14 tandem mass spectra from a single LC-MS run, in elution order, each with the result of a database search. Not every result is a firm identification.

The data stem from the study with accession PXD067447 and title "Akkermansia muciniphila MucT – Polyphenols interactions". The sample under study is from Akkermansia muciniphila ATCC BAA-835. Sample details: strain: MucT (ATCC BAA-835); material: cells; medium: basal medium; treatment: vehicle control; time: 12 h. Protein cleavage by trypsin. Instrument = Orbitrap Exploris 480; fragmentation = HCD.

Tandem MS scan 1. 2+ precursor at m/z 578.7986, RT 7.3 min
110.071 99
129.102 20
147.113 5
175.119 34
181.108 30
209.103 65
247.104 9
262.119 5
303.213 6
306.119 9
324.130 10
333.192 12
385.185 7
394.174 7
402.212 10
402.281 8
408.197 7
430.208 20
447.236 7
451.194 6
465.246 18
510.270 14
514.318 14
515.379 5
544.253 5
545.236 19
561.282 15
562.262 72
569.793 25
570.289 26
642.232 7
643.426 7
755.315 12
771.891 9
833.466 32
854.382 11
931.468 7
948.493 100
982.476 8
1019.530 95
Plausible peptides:
- HADLLDM[+15.9949]VAR - fairly high, 85%
Fragment annotation:
110.071 99 imm H
129.102 20 unassigned
147.113 5 unassigned
175.119 34 y1
181.108 30 a2
209.103 65 b2
247.104 9 unassigned
262.119 5 unassigned
303.213 6 unassigned
306.119 9 b3-H2O
324.130 10 b3
333.192 12 unassigned
385.185 7 unassigned
394.174 7 unassigned
402.212 10 unassigned
402.281 8 unassigned
408.197 7 unassigned
430.208 20 unassigned
447.236 7 unassigned
451.194 6 unassigned
465.246 18 unassigned
510.270 14 y9^2+
514.318 14 unassigned
515.379 5 unassigned
544.253 5 unassigned
545.236 19 unassigned
561.282 15 unassigned
562.262 72 unassigned
569.793 25 precursor-H2O^2+
570.289 26 precursor-NH3^2+
642.232 7 unassigned
643.426 7 unassigned
755.315 12 unassigned
771.891 9 unassigned
833.466 32 y7
854.382 11 unassigned
931.468 7 y8-NH3
948.493 100 y8
982.476 8 b9
1019.530 95 y9

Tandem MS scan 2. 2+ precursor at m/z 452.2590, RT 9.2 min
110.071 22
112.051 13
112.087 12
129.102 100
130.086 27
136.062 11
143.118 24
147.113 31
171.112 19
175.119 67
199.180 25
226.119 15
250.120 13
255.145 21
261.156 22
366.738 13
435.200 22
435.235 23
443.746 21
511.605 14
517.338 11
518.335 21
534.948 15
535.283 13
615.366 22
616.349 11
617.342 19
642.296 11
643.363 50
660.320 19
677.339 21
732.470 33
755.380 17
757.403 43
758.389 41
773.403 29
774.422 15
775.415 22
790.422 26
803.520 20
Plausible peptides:
- IIRMENK - fairly high, 95%
Fragment annotation:
110.071 22 unassigned
112.051 13 unassigned
112.087 12 imm R-NH3
129.102 100 y1-H2O
130.086 27 y1-NH3
136.062 11 unassigned
143.118 24 unassigned
147.113 31 y1
171.112 19 unassigned
175.119 67 unassigned
199.180 25 a2
226.119 15 unassigned
250.120 13 unassigned
255.145 21 unassigned
261.156 22 y2
366.738 13 unassigned
435.200 22 unassigned
435.235 23 unassigned
443.746 21 precursor-NH3^2+
511.605 14 unassigned
517.338 11 unassigned
518.335 21 unassigned
534.948 15 unassigned
535.283 13 unassigned
615.366 22 a5
616.349 11 unassigned
617.342 19 unassigned
642.296 11 unassigned
643.363 50 b5
660.320 19 y5-NH3
677.339 21 y5
732.470 33 unassigned
755.380 17 unassigned
757.403 43 b6
758.389 41 unassigned
773.403 29 y6-NH3
774.422 15 unassigned
775.415 22 unassigned
790.422 26 y6
803.520 20 unassigned

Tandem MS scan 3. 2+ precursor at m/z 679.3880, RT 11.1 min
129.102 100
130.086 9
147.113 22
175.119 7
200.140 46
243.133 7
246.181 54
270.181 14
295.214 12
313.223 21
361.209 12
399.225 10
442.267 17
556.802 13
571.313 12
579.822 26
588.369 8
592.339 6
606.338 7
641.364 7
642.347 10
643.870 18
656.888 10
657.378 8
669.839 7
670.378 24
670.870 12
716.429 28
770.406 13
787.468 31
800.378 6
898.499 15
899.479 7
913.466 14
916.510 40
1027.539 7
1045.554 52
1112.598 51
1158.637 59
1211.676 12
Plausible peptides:
- AKLEEAGAKVDVK - high, 99%
Fragment annotation:
129.102 100 y1-H2O
130.086 9 y1-NH3
147.113 22 y1
175.119 7 unassigned
200.140 46 b2
243.133 7 int LE
246.181 54 y2
270.181 14 unassigned
295.214 12 b3-H2O
313.223 21 b3
361.209 12 y3
399.225 10 unassigned
442.267 17 b4
556.802 13 b11^2+
571.313 12 b5
579.822 26 y11^2+
588.369 8 y5
592.339 6 unassigned
606.338 7 b12^2+
641.364 7 unassigned
642.347 10 b6
643.870 18 y12^2+
656.888 10 unassigned
657.378 8 unassigned
669.839 7 unassigned
670.378 24 precursor-H2O^2+
670.870 12 precursor-NH3^2+
716.429 28 y7
770.406 13 b8
787.468 31 y8
800.378 6 unassigned
898.499 15 b9
899.479 7 y9-NH3
913.466 14 unassigned
916.510 40 y9
1027.539 7 y10-H2O
1045.554 52 y10
1112.598 51 b11
1158.637 59 y11
1211.676 12 unassigned

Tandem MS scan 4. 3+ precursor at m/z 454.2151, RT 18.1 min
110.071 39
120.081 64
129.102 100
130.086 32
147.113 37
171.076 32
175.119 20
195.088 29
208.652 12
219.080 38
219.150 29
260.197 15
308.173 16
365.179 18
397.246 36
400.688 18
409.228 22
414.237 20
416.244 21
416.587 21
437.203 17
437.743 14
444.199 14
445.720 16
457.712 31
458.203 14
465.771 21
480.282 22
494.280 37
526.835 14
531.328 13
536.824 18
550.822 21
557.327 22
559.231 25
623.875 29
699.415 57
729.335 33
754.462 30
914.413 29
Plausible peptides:
- EAFVGGAGIDHCGK - fairly high, 90%
Fragment annotation:
110.071 39 imm H
120.081 64 imm F
129.102 100 y1-H2O
130.086 32 y1-NH3
147.113 37 y1
171.076 32 unassigned
175.119 20 unassigned
195.088 29 unassigned
208.652 12 unassigned
219.080 38 unassigned
219.150 29 unassigned
260.197 15 unassigned
308.173 16 unassigned
365.179 18 unassigned
397.246 36 unassigned
400.688 18 y8^2+
409.228 22 unassigned
414.237 20 unassigned
416.244 21 unassigned
416.587 21 unassigned
437.203 17 unassigned
437.743 14 unassigned
444.199 14 y4
445.720 16 unassigned
457.712 31 y10^2+
458.203 14 unassigned
465.771 21 unassigned
480.282 22 unassigned
494.280 37 unassigned
526.835 14 unassigned
531.328 13 unassigned
536.824 18 unassigned
550.822 21 unassigned
557.327 22 unassigned
559.231 25 y5
623.875 29 unassigned
699.415 57 unassigned
729.335 33 y7
754.462 30 unassigned
914.413 29 y10

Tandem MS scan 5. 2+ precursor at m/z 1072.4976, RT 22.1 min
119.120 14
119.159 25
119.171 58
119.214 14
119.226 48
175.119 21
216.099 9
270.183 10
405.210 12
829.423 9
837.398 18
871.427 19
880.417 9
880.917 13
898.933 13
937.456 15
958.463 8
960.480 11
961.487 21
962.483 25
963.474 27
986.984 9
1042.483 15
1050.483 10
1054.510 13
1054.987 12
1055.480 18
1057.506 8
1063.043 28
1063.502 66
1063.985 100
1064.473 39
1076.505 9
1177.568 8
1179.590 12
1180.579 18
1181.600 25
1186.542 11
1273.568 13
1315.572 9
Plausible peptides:
- GAGSTGRLEEDAEHISETER - fairly high, 90%
Fragment annotation:
119.120 14 unassigned
119.159 25 unassigned
119.171 58 unassigned
119.214 14 unassigned
119.226 48 unassigned
175.119 21 y1
216.099 9 int AGS
270.183 10 unassigned
405.210 12 y3
829.423 9 b9
837.398 18 unassigned
871.427 19 y7
880.417 9 unassigned
880.917 13 unassigned
898.933 13 unassigned
937.456 15 unassigned
958.463 8 b10
960.480 11 unassigned
961.487 21 unassigned
962.483 25 unassigned
963.474 27 unassigned
986.984 9 unassigned
1042.483 15 unassigned
1050.483 10 unassigned
1054.510 13 unassigned
1054.987 12 unassigned
1055.480 18 b11-H2O
1057.506 8 unassigned
1063.043 28 unassigned
1063.502 66 precursor-H2O^2+
1063.985 100 precursor-NH3^2+
1064.473 39 unassigned
1076.505 9 unassigned
1177.568 8 unassigned
1179.590 12 unassigned
1180.579 18 unassigned
1181.600 25 unassigned
1186.542 11 y10
1273.568 13 b13
1315.572 9 y11

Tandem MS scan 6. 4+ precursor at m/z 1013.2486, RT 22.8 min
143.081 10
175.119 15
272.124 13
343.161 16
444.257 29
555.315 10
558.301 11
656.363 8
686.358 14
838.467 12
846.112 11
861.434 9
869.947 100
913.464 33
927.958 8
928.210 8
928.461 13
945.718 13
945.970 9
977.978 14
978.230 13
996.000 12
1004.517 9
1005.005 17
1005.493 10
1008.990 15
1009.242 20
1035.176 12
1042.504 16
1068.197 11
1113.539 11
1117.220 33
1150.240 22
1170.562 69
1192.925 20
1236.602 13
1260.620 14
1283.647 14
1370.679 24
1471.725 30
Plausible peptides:
- AAEAMQVFVNHNSDQGPNGHGYRREESVEIEPVVKR - fairly high, 90%
Fragment annotation:
143.081 10 b2
175.119 15 y1
272.124 13 b3
343.161 16 b4
444.257 29 unassigned
555.315 10 unassigned
558.301 11 unassigned
656.363 8 unassigned
686.358 14 unassigned
838.467 12 unassigned
846.112 11 y22^3+
861.434 9 unassigned
869.947 100 unassigned
913.464 33 y24^3+
927.958 8 unassigned
928.210 8 unassigned
928.461 13 unassigned
945.718 13 unassigned
945.970 9 unassigned
977.978 14 unassigned
978.230 13 unassigned
996.000 12 unassigned
1004.517 9 unassigned
1005.005 17 unassigned
1005.493 10 unassigned
1008.990 15 precursor-NH3^4+
1009.242 20 precursor-NH3^4+ isotope
1035.176 12 y27^3+
1042.504 16 unassigned
1068.197 11 y28^3+
1113.539 11 unassigned
1117.220 33 y29^3+
1150.240 22 y30^3+
1170.562 69 unassigned
1192.925 20 y31^3+
1236.602 13 y32^3+
1260.620 14 unassigned
1283.647 14 unassigned
1370.679 24 unassigned
1471.725 30 unassigned
Probably co-isolated: LSSPGITSIGANNQGANPTAR (2+), giving 444.257 y4, 555.315 b6, 558.301 y5, 656.363 b7, 686.358 y7, 928.461 y9, 1042.504 y10, 1113.539 y11, 1170.562 y12, 1283.647 y13, 1370.679 y14, 1471.725 y15

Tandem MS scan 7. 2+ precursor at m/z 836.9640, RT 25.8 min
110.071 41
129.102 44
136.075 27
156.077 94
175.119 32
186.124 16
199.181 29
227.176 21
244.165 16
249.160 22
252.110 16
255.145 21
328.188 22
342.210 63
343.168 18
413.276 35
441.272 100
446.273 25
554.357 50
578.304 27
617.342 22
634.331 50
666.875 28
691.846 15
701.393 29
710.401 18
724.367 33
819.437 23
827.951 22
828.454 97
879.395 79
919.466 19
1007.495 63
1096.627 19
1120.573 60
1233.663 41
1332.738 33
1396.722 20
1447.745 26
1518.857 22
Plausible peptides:
- ARDVALAMAKAEGLTR - fairly high, 90%
Fragment annotation:
110.071 41 unassigned
129.102 44 unassigned
136.075 27 unassigned
156.077 94 unassigned
175.119 32 y1
186.124 16 unassigned
199.181 29 unassigned
227.176 21 unassigned
244.165 16 unassigned
249.160 22 unassigned
252.110 16 unassigned
255.145 21 unassigned
328.188 22 unassigned
342.210 63 unassigned
343.168 18 b3
413.276 35 unassigned
441.272 100 unassigned
446.273 25 y4
554.357 50 unassigned
578.304 27 unassigned
617.342 22 unassigned
634.331 50 b13-NH3^2+
666.875 28 unassigned
691.846 15 unassigned
701.393 29 unassigned
710.401 18 unassigned
724.367 33 unassigned
819.437 23 unassigned
827.951 22 precursor-H2O^2+
828.454 97 b8
879.395 79 unassigned
919.466 19 unassigned
1007.495 63 unassigned
1096.627 19 unassigned
1120.573 60 unassigned
1233.663 41 unassigned
1332.738 33 unassigned
1396.722 20 unassigned
1447.745 26 unassigned
1518.857 22 unassigned

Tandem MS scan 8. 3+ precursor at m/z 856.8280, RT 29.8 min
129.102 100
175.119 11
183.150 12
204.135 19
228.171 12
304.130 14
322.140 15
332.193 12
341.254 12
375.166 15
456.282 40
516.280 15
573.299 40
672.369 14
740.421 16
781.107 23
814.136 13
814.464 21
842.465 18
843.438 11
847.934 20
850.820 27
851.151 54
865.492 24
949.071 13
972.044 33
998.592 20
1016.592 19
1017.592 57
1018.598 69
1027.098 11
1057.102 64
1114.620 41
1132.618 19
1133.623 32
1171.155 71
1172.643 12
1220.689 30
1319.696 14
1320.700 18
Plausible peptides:
- KVLDGINVHIRPGEVVGLVGPSGAGK - high, 99%
Fragment annotation:
129.102 100 y1-H2O
175.119 11 unassigned
183.150 12 unassigned
204.135 19 y2
228.171 12 b2
304.130 14 unassigned
322.140 15 unassigned
332.193 12 y4
341.254 12 b3
375.166 15 unassigned
456.282 40 b4
516.280 15 y6
573.299 40 y7
672.369 14 y8
740.421 16 unassigned
781.107 23 y24^3+
814.136 13 unassigned
814.464 21 b15^2+
842.465 18 y10
843.438 11 unassigned
847.934 20 unassigned
850.820 27 precursor-H2O^3+
851.151 54 precursor-NH3^3+
865.492 24 y18^2+
949.071 13 unassigned
972.044 33 y20^2+
998.592 20 b19^2+
1016.592 19 unassigned
1017.592 57 unassigned
1018.598 69 b20-NH3^2+
1027.098 11 b20^2+
1057.102 64 y22^2+
1114.620 41 y23^2+
1132.618 19 unassigned
1133.623 32 unassigned
1171.155 71 y24^2+
1172.643 12 unassigned
1220.689 30 y25^2+
1319.696 14 unassigned
1320.700 18 unassigned

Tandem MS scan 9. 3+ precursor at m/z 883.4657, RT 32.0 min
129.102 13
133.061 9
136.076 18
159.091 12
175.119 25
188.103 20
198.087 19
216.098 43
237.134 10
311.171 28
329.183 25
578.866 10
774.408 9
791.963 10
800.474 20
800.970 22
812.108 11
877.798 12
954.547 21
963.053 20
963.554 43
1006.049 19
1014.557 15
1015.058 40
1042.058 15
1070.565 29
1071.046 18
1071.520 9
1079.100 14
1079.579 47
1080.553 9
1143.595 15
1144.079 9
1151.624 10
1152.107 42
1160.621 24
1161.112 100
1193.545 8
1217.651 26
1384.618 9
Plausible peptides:
- NTIYECPLDLSQDKIDRIVTRR - fairly high, 90%
Fragment annotation:
129.102 13 unassigned
133.061 9 unassigned
136.076 18 imm Y
159.091 12 unassigned
175.119 25 y1
188.103 20 a2
198.087 19 b2-H2O
216.098 43 b2
237.134 10 unassigned
311.171 28 b3-H2O
329.183 25 b3
578.866 10 y9^2+
774.408 9 unassigned
791.963 10 y13-NH3^2+
800.474 20 y13^2+
800.970 22 y13^2+ isotope
812.108 11 unassigned
877.798 12 precursor-NH3^3+
954.547 21 y16-NH3^2+
963.053 20 y16^2+
963.554 43 y16^2+ isotope
1006.049 19 y17-NH3^2+
1014.557 15 y17^2+
1015.058 40 unassigned
1042.058 15 unassigned
1070.565 29 y18-NH3^2+
1071.046 18 unassigned
1071.520 9 unassigned
1079.100 14 unassigned
1079.579 47 unassigned
1080.553 9 unassigned
1143.595 15 unassigned
1144.079 9 unassigned
1151.624 10 unassigned
1152.107 42 y19-NH3^2+
1160.621 24 y19^2+
1161.112 100 unassigned
1193.545 8 unassigned
1217.651 26 unassigned
1384.618 9 unassigned

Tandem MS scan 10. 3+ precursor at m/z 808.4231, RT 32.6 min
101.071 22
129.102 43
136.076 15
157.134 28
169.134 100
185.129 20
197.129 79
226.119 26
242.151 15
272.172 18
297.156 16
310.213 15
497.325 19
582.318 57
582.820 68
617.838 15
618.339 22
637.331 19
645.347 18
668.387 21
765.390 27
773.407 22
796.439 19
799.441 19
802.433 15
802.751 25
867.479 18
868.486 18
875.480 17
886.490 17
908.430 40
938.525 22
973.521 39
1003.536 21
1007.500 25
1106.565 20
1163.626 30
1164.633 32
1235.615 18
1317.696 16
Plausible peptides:
- RFPGYATDVVTDKSIQWLGNR - fairly high, 90%
Fragment annotation:
101.071 22 imm Q
129.102 43 unassigned
136.076 15 imm Y
157.134 28 unassigned
169.134 100 unassigned
185.129 20 unassigned
197.129 79 unassigned
226.119 26 unassigned
242.151 15 unassigned
272.172 18 unassigned
297.156 16 unassigned
310.213 15 unassigned
497.325 19 unassigned
582.318 57 unassigned
582.820 68 unassigned
617.838 15 unassigned
618.339 22 unassigned
637.331 19 unassigned
645.347 18 y5
668.387 21 unassigned
765.390 27 unassigned
773.407 22 y6
796.439 19 unassigned
799.441 19 unassigned
802.433 15 unassigned
802.751 25 precursor-NH3^3+
867.479 18 unassigned
868.486 18 unassigned
875.480 17 unassigned
886.490 17 y7
908.430 40 b8
938.525 22 unassigned
973.521 39 y8
1003.536 21 unassigned
1007.500 25 b9
1106.565 20 b10
1163.626 30 unassigned
1164.633 32 unassigned
1235.615 18 unassigned
1317.696 16 y11

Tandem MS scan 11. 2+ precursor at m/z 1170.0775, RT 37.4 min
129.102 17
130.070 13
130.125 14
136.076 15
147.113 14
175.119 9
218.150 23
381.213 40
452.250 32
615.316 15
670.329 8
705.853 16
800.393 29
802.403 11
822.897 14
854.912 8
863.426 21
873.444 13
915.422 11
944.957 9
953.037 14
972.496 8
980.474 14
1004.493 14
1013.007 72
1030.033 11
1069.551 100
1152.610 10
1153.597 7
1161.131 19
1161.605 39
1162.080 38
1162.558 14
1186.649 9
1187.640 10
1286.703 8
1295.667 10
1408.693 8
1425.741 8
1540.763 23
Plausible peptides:
- SNIPSNEQIRTALDNAYAYAK - fairly high, 90%
Fragment annotation:
129.102 17 y1-H2O
130.070 13 unassigned
130.125 14 unassigned
136.076 15 imm Y
147.113 14 y1
175.119 9 unassigned
218.150 23 y2
381.213 40 y3
452.250 32 y4
615.316 15 y5
670.329 8 y12-NH3^2+
705.853 16 unassigned
800.393 29 y7
802.403 11 unassigned
822.897 14 unassigned
854.912 8 unassigned
863.426 21 unassigned
873.444 13 unassigned
915.422 11 y8
944.957 9 unassigned
953.037 14 unassigned
972.496 8 unassigned
980.474 14 unassigned
1004.493 14 y18-NH3^2+
1013.007 72 y18^2+
1030.033 11 unassigned
1069.551 100 y19^2+
1152.610 10 unassigned
1153.597 7 unassigned
1161.131 19 unassigned
1161.605 39 unassigned
1162.080 38 unassigned
1162.558 14 unassigned
1186.649 9 unassigned
1187.640 10 unassigned
1286.703 8 unassigned
1295.667 10 unassigned
1408.693 8 unassigned
1425.741 8 unassigned
1540.763 23 unassigned
Probably co-isolated: EAFSPHGLTLVTLVAPNTSVER (2+), giving 175.119 y1, 802.403 y7, 873.444 y8, 1152.610 b11, 1186.649 y11

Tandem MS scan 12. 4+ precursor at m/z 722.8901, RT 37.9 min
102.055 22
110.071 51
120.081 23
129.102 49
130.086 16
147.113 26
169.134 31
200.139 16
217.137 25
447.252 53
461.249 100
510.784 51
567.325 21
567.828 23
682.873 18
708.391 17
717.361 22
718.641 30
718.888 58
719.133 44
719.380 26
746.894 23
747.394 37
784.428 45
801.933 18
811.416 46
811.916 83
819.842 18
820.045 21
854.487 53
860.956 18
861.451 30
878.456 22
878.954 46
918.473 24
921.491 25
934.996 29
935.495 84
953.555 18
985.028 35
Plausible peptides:
- SRLEQLGHVLTEEEVNTVFERFKK - fairly high, 90%
Fragment annotation:
102.055 22 imm E
110.071 51 imm H
120.081 23 imm F
129.102 49 y1-H2O
130.086 16 y1-NH3
147.113 26 y1
169.134 31 unassigned
200.139 16 unassigned
217.137 25 unassigned
447.252 53 unassigned
461.249 100 b8^2+
510.784 51 b9^2+
567.325 21 b10^2+
567.828 23 b10^2+ isotope
682.873 18 unassigned
708.391 17 unassigned
717.361 22 unassigned
718.641 30 precursor-NH3^4+
718.888 58 precursor-NH3^4+ isotope
719.133 44 precursor-NH3^4+ 2nd isotope
719.380 26 precursor-NH3^4+ 3rd isotope
746.894 23 b13^2+
747.394 37 b13^2+ isotope
784.428 45 b7
801.933 18 unassigned
811.416 46 b14^2+
811.916 83 b14^2+ isotope
819.842 18 unassigned
820.045 21 unassigned
854.487 53 y6
860.956 18 b15^2+
861.451 30 b15^2+ isotope
878.456 22 y14^2+
878.954 46 y14^2+ isotope
918.473 24 unassigned
921.491 25 b8
934.996 29 y15^2+
935.495 84 unassigned
953.555 18 y7
985.028 35 unassigned

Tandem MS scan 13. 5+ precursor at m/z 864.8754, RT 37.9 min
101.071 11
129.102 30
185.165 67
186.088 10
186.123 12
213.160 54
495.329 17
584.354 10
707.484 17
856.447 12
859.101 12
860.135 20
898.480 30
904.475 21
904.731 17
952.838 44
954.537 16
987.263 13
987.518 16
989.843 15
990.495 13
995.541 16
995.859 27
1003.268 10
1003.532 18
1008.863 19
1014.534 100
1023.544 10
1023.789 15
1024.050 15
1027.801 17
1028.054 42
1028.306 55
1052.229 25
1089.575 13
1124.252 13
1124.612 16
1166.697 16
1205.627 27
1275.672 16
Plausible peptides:
- IVVGKPIPFSQLGQYDSDEAIVSHLRLRTYLLGKSYEK - low, 60%
Fragment annotation:
101.071 11 imm Q
129.102 30 y1-H2O
185.165 67 a2
186.088 10 int GQ
186.123 12 int GK
213.160 54 b2
495.329 17 unassigned
584.354 10 unassigned
707.484 17 b7
856.447 12 unassigned
859.101 12 unassigned
860.135 20 y22^3+
898.480 30 y23^3+
904.475 21 unassigned
904.731 17 unassigned
952.838 44 y24^3+
954.537 16 unassigned
987.263 13 unassigned
987.518 16 unassigned
989.843 15 unassigned
990.495 13 unassigned
995.541 16 unassigned
995.859 27 unassigned
1003.268 10 unassigned
1003.532 18 unassigned
1008.863 19 unassigned
1014.534 100 y26^3+
1023.544 10 unassigned
1023.789 15 unassigned
1024.050 15 unassigned
1027.801 17 unassigned
1028.054 42 unassigned
1028.306 55 unassigned
1052.229 25 y27^3+
1089.575 13 unassigned
1124.252 13 unassigned
1124.612 16 unassigned
1166.697 16 b11
1205.627 27 unassigned
1275.672 16 unassigned

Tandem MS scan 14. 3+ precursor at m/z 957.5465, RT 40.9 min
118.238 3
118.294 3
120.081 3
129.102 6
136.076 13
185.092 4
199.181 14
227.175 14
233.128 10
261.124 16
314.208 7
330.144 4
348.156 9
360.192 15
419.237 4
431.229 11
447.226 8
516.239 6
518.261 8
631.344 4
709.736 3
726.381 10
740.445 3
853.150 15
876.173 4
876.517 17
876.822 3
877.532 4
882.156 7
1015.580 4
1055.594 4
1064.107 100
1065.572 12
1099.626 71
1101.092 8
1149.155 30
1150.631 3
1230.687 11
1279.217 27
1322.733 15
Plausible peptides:
- LLSPYVAPYDATSIRLLKEAGGIPLGR - fairly high, 90%
Fragment annotation:
118.238 3 unassigned
118.294 3 unassigned
120.081 3 unassigned
129.102 6 unassigned
136.076 13 imm Y
185.092 4 int SP
199.181 14 a2
227.175 14 b2
233.128 10 int PY-CO
261.124 16 int PY
314.208 7 b3
330.144 4 int SPY-H2O
348.156 9 int SPY
360.192 15 int PYV
419.237 4 unassigned
431.229 11 int PYVA
447.226 8 int SPYV
516.239 6 unassigned
518.261 8 unassigned
631.344 4 unassigned
709.736 3 unassigned
726.381 10 unassigned
740.445 3 y8
853.150 15 y24^3+
876.173 4 unassigned
876.517 17 unassigned
876.822 3 unassigned
877.532 4 unassigned
882.156 7 y25^3+
1015.580 4 y19^2+
1055.594 4 y20-NH3^2+
1064.107 100 y20^2+
1065.572 12 unassigned
1099.626 71 y21^2+
1101.092 8 unassigned
1149.155 30 y22^2+
1150.631 3 unassigned
1230.687 11 y23^2+
1279.217 27 y24^2+
1322.733 15 y25^2+